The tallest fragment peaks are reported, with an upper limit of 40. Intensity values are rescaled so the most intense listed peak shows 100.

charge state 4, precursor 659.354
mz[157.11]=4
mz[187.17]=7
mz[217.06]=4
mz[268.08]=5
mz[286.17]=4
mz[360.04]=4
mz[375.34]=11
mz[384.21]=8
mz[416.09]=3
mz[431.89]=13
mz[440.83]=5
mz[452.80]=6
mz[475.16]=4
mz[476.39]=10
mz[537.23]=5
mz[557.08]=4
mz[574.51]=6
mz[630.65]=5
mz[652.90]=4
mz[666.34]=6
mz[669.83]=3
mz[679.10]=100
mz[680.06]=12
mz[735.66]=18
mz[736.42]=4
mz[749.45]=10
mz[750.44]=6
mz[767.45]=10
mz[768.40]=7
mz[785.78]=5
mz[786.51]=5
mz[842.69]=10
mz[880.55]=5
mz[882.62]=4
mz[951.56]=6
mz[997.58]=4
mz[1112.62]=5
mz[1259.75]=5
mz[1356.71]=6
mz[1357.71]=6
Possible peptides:
1. HQSALETLALTIPFDDFGYVLKR | near certain, 99%
PTMs: none | Chemical formula: C122H188N30O35 | Intensity explained: 76% | Precursor neutral mass: 2633.387 Da | Order not shown by the fragments: H1-L5, L10-I12, F17-R23
Peak labels: [(157.11, "y1-18"), (286.17, "y2-17"), (375.34, "b7-18^2+"), (384.21, "b7^2+"), (431.89, "b8-18^2+"), (440.83, "b8^2+"), (476.39, "b9^2+"), (537.23, "b5"), (557.08, "y9^2+"), (574.51, "b11-18^2+"), (666.34, "b6"), (679.10, "y11^2+"), (735.66, "y12^2+ or y6"), (749.45, "b7-18"), (767.45, "b7"), (842.69, "y14^2+"), (880.55, "b8"), (882.62, "y7"), (951.56, "b9"), (997.58, "y8"), (1112.62, "y9"), (1259.75, "y10"), (1356.71, "y11"), (1357.71, "y11 iso1")]

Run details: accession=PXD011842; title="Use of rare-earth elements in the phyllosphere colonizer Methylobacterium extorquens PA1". Biological source: Methylorubrum extorquens PA1. Sample conditions: strain: PA1; material: bacterial cells. Protein digestion was performed with trypsin. The measurements used Orbitrap Fusion as the mass spectrometer and HCD for fragmentation. The fragment scans are low resolution (about ±0.5 m/z).